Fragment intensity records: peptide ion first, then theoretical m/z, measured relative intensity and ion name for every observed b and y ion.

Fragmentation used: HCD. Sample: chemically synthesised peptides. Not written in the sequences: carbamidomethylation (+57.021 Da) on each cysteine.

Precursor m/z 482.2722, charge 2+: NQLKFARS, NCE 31
243.109 68 b2
262.151 5 y2
304.679 5 y5^2+
333.188 19 y3
356.193 16 b3
361.221 8 y6^2+
425.251 7 y7^2+
429.751 3 b7^2+
480.257 89 y4
608.352 89 y5
721.436 100 y6
849.494 4 y7

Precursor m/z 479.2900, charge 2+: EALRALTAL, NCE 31
132.102 100 y1
201.087 6 b2
203.139 54 y2
304.187 5 y3
470.272 8 b4
541.309 10 b5
644.409 7 y6
654.393 28 b6
755.441 51 b7
757.493 17 y7
826.478 57 b8
828.530 5 y8

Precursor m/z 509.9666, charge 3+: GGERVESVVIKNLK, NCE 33
115.050 4 b2
147.113 25 y1
244.093 1 b3
251.671 2 y4^2+
260.197 8 y2
308.213 24 y5^2+
314.656 5 b6^2+
357.747 43 y6^2+
358.172 18 b7^2+
374.240 47 y3
400.194 9 b4
407.281 7 y7^2+
407.706 7 b8^2+
450.797 6 y8^2+
457.241 3 b9^2+
499.262 11 b5
502.335 70 y4
615.419 100 y5
628.305 32 b6
634.852 11 b12^2+
642.904 1 y11^2+
691.394 5 b13^2+
707.425 3 y12^2+
714.487 68 y6
715.337 79 b7
813.556 4 y7
814.405 81 b8
900.588 5 y8
913.474 27 b9
1026.558 8 b10
1154.653 1 b11

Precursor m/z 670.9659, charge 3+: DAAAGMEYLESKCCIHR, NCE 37
175.119 98 y1
187.071 100 b2
258.108 62 b3
425.262 11 y3
480.729 7 y7^2+
545.250 6 y8^2+
585.293 13 y4
601.792 11 y9^2+
683.324 13 y10^2+
745.323 32 y5
747.845 16 y11^2+
841.876 18 y13^2+
873.418 21 y6
877.395 7 y14^2+
960.450 34 y7
1089.493 40 y8
1202.577 17 y9